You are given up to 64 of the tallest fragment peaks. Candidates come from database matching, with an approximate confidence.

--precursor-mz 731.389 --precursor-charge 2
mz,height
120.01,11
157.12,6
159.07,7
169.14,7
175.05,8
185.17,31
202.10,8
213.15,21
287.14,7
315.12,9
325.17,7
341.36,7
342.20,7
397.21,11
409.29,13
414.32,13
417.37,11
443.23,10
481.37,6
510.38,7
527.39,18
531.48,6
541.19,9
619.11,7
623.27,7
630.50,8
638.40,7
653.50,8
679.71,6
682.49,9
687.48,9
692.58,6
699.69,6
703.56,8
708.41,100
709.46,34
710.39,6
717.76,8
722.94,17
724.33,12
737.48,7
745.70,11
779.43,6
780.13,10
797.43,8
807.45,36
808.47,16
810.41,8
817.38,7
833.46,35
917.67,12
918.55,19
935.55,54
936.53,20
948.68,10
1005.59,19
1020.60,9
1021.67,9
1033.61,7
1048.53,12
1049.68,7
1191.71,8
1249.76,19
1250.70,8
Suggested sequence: LVSNIQVPSDFSR
Confidence: firm
Molecular formula: C64H104N18O21
Monoisotopic mass: 1460.7623 Da
Explained intensity: 60%
Bonds covered: 7 of 12
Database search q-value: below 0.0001
Protein match: Cysteine repeat modular protein B (TGRH88_015880, A0A7J6KC99)
Location: 757-769
Taxon: Toxoplasma gondii
Residues whose order the peaks leave open: L1-V2, S3-N4, P8-D10, F11-S12
Peak labels: 120.01 = imm(F) | 157.12 = y1-H2O | 175.05 = y1 | 185.17 = a2 | 213.15 = b2 | 397.21 = b4-NH3 | 409.29 = y3 | 414.32 = b4 | 510.38 = b5-NH3 | 527.39 = b5 | 638.40 = b6-NH3 | 708.41 = y6 | 709.46 = y6 iso1 | 737.48 = b7-NH3 | 807.45 = y7 | 808.47 = y7 iso1 | 833.46 = b8-H2O | 918.55 = y8-NH3 | 935.55 = y8 | 936.53 = y8 iso1 | 1048.53 = y9 | 1049.68 = y9 iso1 | 1249.76 = y11 | 1250.70 = y11 iso1

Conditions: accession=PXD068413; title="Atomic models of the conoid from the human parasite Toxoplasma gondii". Sample from Toxoplasma gondii. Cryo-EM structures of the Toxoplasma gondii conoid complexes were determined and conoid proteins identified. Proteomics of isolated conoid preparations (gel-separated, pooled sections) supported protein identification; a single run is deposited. The proteins underwent trypsin digestion. Recorded on Orbitrap Eclipse. Fragment m/z values are accurate only to about 0.5.